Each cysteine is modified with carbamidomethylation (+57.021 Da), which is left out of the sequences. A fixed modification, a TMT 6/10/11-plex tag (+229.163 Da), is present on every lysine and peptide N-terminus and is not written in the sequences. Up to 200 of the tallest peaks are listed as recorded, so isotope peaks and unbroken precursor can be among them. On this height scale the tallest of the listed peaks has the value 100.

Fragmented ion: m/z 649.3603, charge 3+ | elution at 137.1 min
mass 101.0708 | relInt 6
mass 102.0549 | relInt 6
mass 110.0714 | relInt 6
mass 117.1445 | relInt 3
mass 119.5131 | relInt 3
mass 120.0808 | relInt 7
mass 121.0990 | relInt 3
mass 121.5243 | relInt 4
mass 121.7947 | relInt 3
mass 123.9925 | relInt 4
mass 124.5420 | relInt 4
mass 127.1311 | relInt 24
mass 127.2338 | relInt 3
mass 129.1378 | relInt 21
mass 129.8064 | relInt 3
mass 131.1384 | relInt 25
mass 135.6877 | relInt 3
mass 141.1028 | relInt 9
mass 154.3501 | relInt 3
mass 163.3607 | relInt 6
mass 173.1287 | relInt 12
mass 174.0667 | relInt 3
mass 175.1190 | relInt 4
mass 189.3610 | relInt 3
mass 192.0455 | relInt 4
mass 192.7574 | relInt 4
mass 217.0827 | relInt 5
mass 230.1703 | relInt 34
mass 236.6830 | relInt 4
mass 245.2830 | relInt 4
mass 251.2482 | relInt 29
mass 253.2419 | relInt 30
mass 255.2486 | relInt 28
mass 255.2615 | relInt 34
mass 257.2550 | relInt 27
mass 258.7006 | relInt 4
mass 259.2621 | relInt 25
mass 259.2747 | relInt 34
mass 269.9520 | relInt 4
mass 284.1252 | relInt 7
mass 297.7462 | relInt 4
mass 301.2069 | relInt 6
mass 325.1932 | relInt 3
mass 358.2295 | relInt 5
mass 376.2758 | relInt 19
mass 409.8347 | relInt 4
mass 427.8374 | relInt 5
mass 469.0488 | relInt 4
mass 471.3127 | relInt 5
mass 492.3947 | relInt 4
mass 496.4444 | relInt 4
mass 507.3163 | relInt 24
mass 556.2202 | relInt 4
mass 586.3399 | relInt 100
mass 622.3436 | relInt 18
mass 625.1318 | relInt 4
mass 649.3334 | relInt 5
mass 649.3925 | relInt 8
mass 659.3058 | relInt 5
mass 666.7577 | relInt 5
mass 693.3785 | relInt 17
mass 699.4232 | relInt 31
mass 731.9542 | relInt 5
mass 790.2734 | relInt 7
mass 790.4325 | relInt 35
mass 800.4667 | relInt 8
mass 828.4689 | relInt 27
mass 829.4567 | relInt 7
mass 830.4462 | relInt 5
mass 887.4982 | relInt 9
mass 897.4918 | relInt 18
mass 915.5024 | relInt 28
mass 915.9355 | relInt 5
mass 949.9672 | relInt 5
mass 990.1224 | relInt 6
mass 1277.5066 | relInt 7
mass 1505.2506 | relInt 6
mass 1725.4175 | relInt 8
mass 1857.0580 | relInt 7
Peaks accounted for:
ion	m/z
y(1) +K	376.2758
y(2) +M	507.3163
y(3) +D	622.3436
y(4) +A	693.3785
y(5) +P	790.4325
b(1) +A	301.2069
b(2) +G	358.2295
b(3) +L	471.3127
b(4) +D	586.3399
b(5) +I	699.4232
b(6) +E	828.4689
b(7) +S	915.5024
b(7)-H2O	897.4918
a(6)	800.4667
a(7)	887.4982
int PAD	284.1252
immonium Q	101.0708
immonium E	102.0549
intact tag	230.1703
reporter	127.1311
reporter	129.1378
reporter	131.1384
Peptide call: AGLDIESIQPADMK
Reliability: very strong, 99%
Not ruled out: none close
Modified residues: only the fixed ones; Formula: C79[13C]8H146N18[15N]2O27S; Calculated monoisotopic mass: 1945.0596 Da; Precursor mass error: -0.3 ppm; Matched intensity: 51%; Protein: Small integral membrane protein 20 (MGAL_10B041750, A0A8B6DZZ1); Position in protein: 44-57; Measured neutral mass: 1945.059 Da

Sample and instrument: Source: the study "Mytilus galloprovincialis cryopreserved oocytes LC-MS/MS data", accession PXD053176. organism=Mytilus galloprovincialis. The sample: material: oocytes; multiplexed conditions: seawater control, DMSO 1.5 M, ethylene glycol 1.5 M, each cryoprotectant with flash freezing or monitored slow freezing; fraction: 4. The digesting enzyme was trypsin. Spectra were acquired on LTQ Orbitrap Elite.